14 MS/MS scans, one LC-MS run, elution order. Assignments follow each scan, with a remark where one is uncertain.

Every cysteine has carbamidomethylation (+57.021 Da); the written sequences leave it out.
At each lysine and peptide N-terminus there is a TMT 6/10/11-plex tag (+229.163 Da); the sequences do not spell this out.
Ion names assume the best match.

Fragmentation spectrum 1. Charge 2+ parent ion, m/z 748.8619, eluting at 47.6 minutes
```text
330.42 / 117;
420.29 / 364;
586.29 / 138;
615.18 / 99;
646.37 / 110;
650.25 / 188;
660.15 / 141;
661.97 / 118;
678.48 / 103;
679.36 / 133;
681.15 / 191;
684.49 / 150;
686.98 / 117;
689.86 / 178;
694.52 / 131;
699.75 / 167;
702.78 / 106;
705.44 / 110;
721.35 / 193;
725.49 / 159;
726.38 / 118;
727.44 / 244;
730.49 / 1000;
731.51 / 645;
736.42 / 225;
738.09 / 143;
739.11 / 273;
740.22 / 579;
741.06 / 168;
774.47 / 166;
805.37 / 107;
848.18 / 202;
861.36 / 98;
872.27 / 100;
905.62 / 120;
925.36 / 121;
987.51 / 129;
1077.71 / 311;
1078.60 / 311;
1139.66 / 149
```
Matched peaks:
y4 420.29
y7 679.36
y13 1139.66
b8 905.62
b10 1077.71
a1 330.42
p-H2O(2+) 740.22
Proposed sequence: QGGTGTSSGDTSGR - uncertain, 50% / other - uncertain, 50%

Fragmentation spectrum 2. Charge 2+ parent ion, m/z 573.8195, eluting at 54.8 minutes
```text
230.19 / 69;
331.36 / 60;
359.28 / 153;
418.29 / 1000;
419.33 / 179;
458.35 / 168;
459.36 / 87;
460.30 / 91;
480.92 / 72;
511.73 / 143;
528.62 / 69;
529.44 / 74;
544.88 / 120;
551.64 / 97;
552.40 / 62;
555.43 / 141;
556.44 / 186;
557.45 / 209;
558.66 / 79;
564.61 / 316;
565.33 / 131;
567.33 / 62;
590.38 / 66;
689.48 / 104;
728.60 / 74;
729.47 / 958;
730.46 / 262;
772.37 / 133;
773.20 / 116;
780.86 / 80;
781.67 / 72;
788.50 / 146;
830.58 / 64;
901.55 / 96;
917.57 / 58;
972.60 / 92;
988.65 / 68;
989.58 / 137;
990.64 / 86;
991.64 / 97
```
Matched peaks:
y4 418.29
y6 590.38
y7 689.48
y8 788.50
b1 359.28
b2 458.35
b3 557.45
b5 729.47
b6 830.58
b7 901.55
b8 972.60
a1 331.36
a3 529.44
p-H2O(2+) 564.61
y4 M+1 419.33
b5 M+1 730.46
Proposed sequence: EVVGN[Deamidated]TAAR - secure, 99%
Calculated monoisotopic mass: 1145.6243 Da
Matched intensity: 63%
Protein's organism: Synechococcus elongatus

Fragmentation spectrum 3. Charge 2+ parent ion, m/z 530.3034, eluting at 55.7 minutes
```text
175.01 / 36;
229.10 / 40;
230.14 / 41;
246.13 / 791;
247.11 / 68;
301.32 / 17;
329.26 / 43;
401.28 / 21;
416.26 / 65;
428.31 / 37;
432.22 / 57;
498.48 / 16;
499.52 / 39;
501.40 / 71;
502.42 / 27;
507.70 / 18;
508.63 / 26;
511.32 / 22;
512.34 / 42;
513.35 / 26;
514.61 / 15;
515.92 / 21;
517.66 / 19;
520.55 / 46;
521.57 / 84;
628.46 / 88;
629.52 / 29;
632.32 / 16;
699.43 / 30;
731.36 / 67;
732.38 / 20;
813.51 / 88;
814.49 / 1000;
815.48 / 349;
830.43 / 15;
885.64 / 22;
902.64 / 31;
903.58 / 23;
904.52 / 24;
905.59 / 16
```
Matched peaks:
y1 175.01
y2 246.13
y4 432.22
y6 632.32
y7 731.36
b1 329.26
b2 428.31
b4 628.46
b5 699.43
b6 814.49
y2-NH3 229.10
a1 301.32
p-H2O(2+) 521.57
b4 M+1 629.52
y7 M+1 732.38
b6 M+1 815.48
Proposed sequence: VVAQ[Deamidated]ADAR - secure, 99%
Calculated monoisotopic mass: 1058.5923 Da
Matched intensity: 77%

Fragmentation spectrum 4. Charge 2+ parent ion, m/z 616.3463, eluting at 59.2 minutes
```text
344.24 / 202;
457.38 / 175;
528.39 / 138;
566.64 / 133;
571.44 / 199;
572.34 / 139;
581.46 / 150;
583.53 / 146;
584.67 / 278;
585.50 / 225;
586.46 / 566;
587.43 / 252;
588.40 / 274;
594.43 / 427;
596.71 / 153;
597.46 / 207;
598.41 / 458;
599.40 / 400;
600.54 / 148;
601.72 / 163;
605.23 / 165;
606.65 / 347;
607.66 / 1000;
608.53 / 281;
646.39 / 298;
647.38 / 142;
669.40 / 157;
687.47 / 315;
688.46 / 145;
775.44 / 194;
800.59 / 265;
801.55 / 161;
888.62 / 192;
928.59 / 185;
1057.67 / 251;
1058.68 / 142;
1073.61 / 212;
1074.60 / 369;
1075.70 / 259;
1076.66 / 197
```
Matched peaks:
y5 646.39
y6 775.44
y7 888.62
b1 344.24
b2 457.38
b3 586.46
b4 687.47
b5 800.59
b6 928.59
b7 1057.67
y4-NH3 528.39
b4-H2O 669.40
p-H2O(2+) 607.66
b3 M+1 587.43
y5 M+1 647.38
b4 M+1 688.46
b5 M+1 801.55
b7 M+1 1058.68
Proposed sequence: NIETIQQ[Deamidated]R - probable, 90% / NIETIQ[Deamidated]QR - outside chance, 5%
The doubt is over which residue is modified.
Calculated monoisotopic mass: 1230.6771 Da
Matched intensity: 47%

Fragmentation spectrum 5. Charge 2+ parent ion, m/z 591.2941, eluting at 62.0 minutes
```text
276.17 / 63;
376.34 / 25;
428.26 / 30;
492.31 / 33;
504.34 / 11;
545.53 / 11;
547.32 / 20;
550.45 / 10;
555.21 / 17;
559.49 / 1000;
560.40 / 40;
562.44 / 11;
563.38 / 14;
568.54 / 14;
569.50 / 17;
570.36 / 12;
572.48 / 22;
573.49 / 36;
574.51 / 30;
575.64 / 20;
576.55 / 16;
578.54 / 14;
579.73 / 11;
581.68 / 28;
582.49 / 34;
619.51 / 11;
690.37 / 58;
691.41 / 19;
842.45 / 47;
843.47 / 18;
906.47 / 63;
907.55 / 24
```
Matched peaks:
y2 276.17
y5 690.37
b2 492.31
b5 906.47
p-H2O(2+) 582.49
y5 M+1 691.41
b5 M+1 907.55
Proposed sequence: M[Oxidation]DWVETR - uncertain, 45% / other - uncertain, 55%

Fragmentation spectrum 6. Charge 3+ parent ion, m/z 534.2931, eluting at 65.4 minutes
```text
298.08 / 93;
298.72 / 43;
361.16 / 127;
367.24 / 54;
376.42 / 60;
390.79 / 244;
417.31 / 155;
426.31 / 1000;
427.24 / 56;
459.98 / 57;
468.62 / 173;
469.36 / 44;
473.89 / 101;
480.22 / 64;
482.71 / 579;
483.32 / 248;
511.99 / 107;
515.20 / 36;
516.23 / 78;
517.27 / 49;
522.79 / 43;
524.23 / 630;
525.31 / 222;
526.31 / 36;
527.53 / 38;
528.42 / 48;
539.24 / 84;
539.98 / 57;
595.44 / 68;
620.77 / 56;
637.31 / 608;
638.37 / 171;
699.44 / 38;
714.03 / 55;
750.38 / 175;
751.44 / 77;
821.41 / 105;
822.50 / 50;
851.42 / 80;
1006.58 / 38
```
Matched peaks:
y3 361.16
y4 524.23
y5 637.31
y6 750.38
y7 821.41
y9 1006.58
b1 367.24
b2 480.22
b3 595.44
b3(2+) 298.08
b5(2+) 390.79
b6 851.42
b6(2+) 426.31
b7(2+) 482.71
b8(2+) 539.24
b9(2+) 620.77
b11(2+) 714.03
b6-H2O(2+) 417.31
b7-H2O(2+) 473.89
y4 M+1 525.31
y5 M+1 638.37
y6 M+1 751.44
y7 M+1 822.50
Proposed sequence: HIN[Deamidated]GQAILYADR - secure, 98%
Calculated monoisotopic mass: 1599.8572 Da
Matched intensity: 80%
Protein's organism: Synechococcus elongatus

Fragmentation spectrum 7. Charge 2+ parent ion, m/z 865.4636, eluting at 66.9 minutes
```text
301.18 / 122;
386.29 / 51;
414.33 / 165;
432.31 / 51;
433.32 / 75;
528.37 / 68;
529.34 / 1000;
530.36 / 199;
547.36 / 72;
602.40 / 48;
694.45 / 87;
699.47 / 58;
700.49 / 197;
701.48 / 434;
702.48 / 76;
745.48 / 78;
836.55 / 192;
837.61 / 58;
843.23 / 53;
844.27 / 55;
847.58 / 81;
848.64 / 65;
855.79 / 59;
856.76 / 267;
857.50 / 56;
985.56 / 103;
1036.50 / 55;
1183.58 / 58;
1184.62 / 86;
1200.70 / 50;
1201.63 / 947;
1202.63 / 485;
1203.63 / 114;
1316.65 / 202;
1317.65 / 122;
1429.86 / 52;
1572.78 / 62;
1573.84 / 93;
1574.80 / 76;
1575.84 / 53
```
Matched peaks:
y2 433.32
y3 547.36
y4 694.45
y6 985.56
y8 1201.63
y9 1316.65
y10 1429.86
b1 301.18
b2 414.33
b3 529.34
b5 745.48
b7 1036.50
y8-NH3 1184.62
a2 386.29
p-H2O(2+) 856.76
y8 M+1 1202.63
y9 M+1 1317.65
Proposed sequence: AIN[Deamidated]SEYQFNGK - secure, 98%
Calculated monoisotopic mass: 1728.9088 Da
Matched intensity: 64%
Protein's organism: Synechococcus elongatus

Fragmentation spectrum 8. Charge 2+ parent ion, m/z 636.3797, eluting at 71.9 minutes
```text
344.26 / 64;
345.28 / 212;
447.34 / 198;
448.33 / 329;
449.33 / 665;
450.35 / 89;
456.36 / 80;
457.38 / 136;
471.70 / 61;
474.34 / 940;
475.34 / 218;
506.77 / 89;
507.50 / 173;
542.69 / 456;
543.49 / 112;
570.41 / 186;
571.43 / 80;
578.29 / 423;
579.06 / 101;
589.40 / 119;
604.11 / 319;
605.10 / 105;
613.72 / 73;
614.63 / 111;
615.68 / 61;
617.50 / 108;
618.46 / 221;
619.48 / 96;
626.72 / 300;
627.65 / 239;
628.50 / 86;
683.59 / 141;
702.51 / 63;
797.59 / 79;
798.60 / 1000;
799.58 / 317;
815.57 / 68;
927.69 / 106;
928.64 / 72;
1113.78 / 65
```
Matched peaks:
y3 345.28
y4 474.34
y5 589.40
y6 702.51
y7 815.57
b1 344.26
b2 457.38
b3 570.41
b4 683.59
b5 798.60
b6 927.69
y4-H2O 456.36
y7-H2O 797.59
y4 M+1 475.34
b5 M+1 799.58
Proposed sequence: NILLN[Deamidated]EGIR - secure, 99%
Calculated monoisotopic mass: 1270.7448 Da
Matched intensity: 45%

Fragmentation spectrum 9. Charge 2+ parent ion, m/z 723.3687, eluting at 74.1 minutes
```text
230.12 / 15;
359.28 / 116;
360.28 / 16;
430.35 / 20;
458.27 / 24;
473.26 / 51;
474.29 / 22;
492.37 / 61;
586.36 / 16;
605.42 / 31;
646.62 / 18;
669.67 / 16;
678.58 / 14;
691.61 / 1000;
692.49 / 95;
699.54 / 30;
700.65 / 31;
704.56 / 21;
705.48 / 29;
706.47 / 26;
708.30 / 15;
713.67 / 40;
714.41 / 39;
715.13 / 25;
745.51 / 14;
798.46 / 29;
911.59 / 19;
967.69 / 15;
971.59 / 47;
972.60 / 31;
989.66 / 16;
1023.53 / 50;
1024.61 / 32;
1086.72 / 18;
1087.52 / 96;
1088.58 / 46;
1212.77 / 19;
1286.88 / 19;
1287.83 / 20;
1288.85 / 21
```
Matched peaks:
y3 359.28
y7(2+) 458.27
b7 1087.52
p-H2O(2+) 714.41
y3 M+1 360.28
b7 M+1 1088.58
Proposed sequence: AETFM[Oxidation]FN[Deamidated]ALR - uncertain, 55% / other - uncertain, 45%

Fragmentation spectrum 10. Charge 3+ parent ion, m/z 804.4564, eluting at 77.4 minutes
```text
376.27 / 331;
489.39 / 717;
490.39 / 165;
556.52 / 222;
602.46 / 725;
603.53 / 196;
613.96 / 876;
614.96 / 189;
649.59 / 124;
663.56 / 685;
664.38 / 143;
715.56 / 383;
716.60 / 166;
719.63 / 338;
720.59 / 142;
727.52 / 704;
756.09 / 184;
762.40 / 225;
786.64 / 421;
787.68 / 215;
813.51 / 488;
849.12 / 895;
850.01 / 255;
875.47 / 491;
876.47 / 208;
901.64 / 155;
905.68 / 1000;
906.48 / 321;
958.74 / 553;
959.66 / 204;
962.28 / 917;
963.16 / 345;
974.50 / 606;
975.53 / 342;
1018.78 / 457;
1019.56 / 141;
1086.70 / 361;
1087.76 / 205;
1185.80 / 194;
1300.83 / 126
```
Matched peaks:
y1 376.27
y2 489.39
y3 602.46
y4 715.56
y5 786.64
y6 901.64
y7 958.74
y8 1086.70
y9 1185.80
y10 1300.83
y11(2+) 719.63
b6 762.40
b7 875.47
b8 974.50
b9(2+) 556.52
b10(2+) 613.96
b11(2+) 663.56
b12(2+) 727.52
b13(2+) 756.09
b14(2+) 813.51
b15(2+) 849.12
b16(2+) 905.68
b17(2+) 962.28
b18(2+) 1018.78
y2 M+1 490.39
y3 M+1 603.53
y4 M+1 716.60
y5 M+1 787.68
b7 M+1 876.47
y7 M+1 959.66
b8 M+1 975.53
y8 M+1 1087.76
Proposed sequence: GTESSAIVHDVQGN[Deamidated]ALILK - secure, 99%
Calculated monoisotopic mass: 2410.3473 Da
Matched intensity: 89%
Protein's organism: Synechococcus elongatus

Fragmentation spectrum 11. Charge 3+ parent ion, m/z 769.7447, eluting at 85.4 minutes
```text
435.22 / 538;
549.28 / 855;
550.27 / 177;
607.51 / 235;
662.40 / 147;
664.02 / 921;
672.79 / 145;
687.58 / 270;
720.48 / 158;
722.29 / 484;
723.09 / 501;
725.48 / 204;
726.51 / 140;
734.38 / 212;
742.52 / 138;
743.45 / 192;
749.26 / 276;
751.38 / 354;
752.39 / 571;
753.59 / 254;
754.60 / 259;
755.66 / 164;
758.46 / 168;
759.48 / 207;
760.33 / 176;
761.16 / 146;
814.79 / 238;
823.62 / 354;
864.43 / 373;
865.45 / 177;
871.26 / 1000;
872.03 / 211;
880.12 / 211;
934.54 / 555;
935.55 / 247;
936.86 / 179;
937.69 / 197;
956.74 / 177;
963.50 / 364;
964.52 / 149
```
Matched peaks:
y3 435.22
y4 549.28
y5 662.40
y6 749.26
y7 864.43
y8 963.50
y12(2+) 687.58
b6 934.54
b10(2+) 672.79
b11(2+) 722.29
b13(2+) 823.62
b14(2+) 880.12
b9-H2O(2+) 607.51
b10-H2O(2+) 664.02
b14-H2O(2+) 871.26
a5 743.45
y4 M+1 550.27
y7 M+1 865.45
b6 M+1 935.55
y8 M+1 964.52
Proposed sequence: EVANQYPVTLVN[Deamidated]SLNPYR - probable, 90%
Calculated monoisotopic mass: 2306.2110 Da
Matched intensity: 62%
Protein's organism: Synechococcus elongatus

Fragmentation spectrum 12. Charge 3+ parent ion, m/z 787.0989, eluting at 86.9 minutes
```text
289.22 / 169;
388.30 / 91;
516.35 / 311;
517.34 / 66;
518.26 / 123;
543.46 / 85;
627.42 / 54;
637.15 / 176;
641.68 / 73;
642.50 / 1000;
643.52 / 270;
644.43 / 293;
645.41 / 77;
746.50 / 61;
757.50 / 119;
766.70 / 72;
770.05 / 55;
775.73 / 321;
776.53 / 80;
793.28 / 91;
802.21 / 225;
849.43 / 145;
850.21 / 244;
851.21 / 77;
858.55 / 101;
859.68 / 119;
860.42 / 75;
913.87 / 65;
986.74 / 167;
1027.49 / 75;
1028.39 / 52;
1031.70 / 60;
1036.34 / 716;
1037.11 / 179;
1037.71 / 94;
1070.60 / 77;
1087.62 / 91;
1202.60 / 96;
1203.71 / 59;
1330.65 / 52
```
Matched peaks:
y2 289.22
y3 388.30
y4 516.35
y5 644.43
y6 757.50
y7 858.55
y9 1087.62
y14(2+) 859.68
b3 543.46
b4 642.50
b7 1031.70
b9(2+) 637.15
b12(2+) 802.21
b15(2+) 986.74
b16(2+) 1036.34
y5-NH3 627.42
y9-NH3 1070.60
b12-H2O(2+) 793.28
y4 M+1 517.34
b4 M+1 643.52
y5 M+1 645.41
Proposed sequence: SLLVPYEQLNN[Deamidated]TLQQVNR - uncertain, 55% / SLLVPYEQLN[Deamidated]NTLQQVNR - uncertain, 40%
The doubt is over which residue is modified.

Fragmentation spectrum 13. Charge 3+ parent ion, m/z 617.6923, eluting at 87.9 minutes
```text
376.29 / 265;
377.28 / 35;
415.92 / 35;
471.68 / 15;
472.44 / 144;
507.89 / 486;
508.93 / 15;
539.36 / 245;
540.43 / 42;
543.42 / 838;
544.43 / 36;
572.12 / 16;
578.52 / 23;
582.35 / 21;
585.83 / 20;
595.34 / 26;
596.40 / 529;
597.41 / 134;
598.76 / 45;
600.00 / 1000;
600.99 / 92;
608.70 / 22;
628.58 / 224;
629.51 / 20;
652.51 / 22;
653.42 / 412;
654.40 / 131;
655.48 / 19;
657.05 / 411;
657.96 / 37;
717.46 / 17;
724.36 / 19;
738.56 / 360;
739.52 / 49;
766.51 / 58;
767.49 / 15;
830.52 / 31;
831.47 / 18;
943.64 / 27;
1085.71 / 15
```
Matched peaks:
y1 376.29
y2 539.36
y3 596.40
y4 653.42
y5 766.51
b6 830.52
b7 943.64
b7(2+) 472.44
b8(2+) 507.89
b9 1085.71
b9(2+) 543.42
b10(2+) 600.00
b11(2+) 628.58
b12(2+) 657.05
b13(2+) 738.56
y1 M+1 377.28
y2 M+1 540.43
y3 M+1 597.41
y4 M+1 654.40
y5 M+1 767.49
b6 M+1 831.47
Proposed sequence: N[Deamidated]SDAVLLAAIGGYK - probable, 90%
Calculated monoisotopic mass: 1850.0555 Da
Matched intensity: 91%
Protein's organism: Synechococcus elongatus

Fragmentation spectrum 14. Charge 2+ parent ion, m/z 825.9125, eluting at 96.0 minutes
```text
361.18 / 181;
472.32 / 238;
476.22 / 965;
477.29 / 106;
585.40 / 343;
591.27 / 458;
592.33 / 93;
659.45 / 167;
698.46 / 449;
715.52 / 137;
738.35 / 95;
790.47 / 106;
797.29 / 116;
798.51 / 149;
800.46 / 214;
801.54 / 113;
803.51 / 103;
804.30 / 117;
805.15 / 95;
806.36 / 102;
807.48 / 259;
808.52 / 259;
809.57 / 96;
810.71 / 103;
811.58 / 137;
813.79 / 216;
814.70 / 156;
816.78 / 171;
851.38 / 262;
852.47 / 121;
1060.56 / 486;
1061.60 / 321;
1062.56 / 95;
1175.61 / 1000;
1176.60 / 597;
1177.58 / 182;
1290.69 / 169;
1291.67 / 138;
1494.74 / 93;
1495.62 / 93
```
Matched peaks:
y6 800.46
y8 1060.56
y9 1175.61
y10 1290.69
b1 361.18
b2 476.22
b3 591.27
b4 738.35
b5 851.38
p-H2O(2+) 816.78
b2 M+1 477.29
b3 M+1 592.33
y6 M+1 801.54
b5 M+1 852.47
y8 M+1 1061.60
y9 M+1 1176.60
y10 M+1 1291.67
Proposed sequence: MN[Deamidated]DFLPYAFFR - secure, 99%
Calculated monoisotopic mass: 1649.8115 Da
Matched intensity: 59%
Protein's organism: Synechococcus elongatus

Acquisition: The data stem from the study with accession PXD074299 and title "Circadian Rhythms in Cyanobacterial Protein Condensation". The sample is from Synechococcus elongatus PCC 7942 = FACHB-805. Pellet and supernatant proteins chloroform-methanol extracted, trypsin digested, TMT labelled and fractionated; nano C18 Reprosil column, 180 min ACN gradient, Orbitrap Fusion Lumos DDA top20 HCD. Sample conditions: strain: PCC 7942; time: dawn; extract: insoluble pellet fraction. Proteins were digested with trypsin. Peptides were fragmented with CID and the spectra were recorded on Orbitrap Fusion Lumos. Expect fragment mass errors of up to 0.5 m/z.